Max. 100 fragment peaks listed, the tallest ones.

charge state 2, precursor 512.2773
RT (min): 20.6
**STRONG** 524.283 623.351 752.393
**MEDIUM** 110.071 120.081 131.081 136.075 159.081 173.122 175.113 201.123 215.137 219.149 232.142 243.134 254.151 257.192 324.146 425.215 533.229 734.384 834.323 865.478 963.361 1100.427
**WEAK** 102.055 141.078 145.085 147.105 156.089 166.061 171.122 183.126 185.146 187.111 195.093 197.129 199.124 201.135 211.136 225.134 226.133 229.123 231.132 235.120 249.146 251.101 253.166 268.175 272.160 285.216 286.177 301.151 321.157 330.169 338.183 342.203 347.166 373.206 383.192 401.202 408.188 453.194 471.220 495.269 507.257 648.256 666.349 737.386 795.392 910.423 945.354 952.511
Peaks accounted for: y2 at 338.183 | y3 at 425.215 | y4 at 524.283 | y5 at 623.351 | y6 at 752.393 | y7 at 865.478 | y8 at 952.511 | b3 at 272.160 | b4 at 401.202 | y2-NH3 at 321.157 | y3-NH3 at 408.188 | y4-NH3 at 507.257 | y6-H2O at 734.384 | b3-H2O at 254.151 | b4-H2O at 383.192 | a2 at 131.081 | a4 at 373.206 | int SL at 201.123 | int LE-CO at 215.137 | int LE at 243.134 | int SY at 251.101 | int VVS at 286.177 | int LEV at 342.203 | E immonium at 102.055 | Y immonium at 136.075
Shortlist:
1) ASLEVVSYR | 99%
Error: +0.4 ppm
Matched intensity: 54%
Backbone bonds with an ion: 7 of 8
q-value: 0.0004
Precursor neutral mass: 1022.540 Da
Order not shown by the fragments: Y8-R9

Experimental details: Enzyme used for proteolysis: trypsin.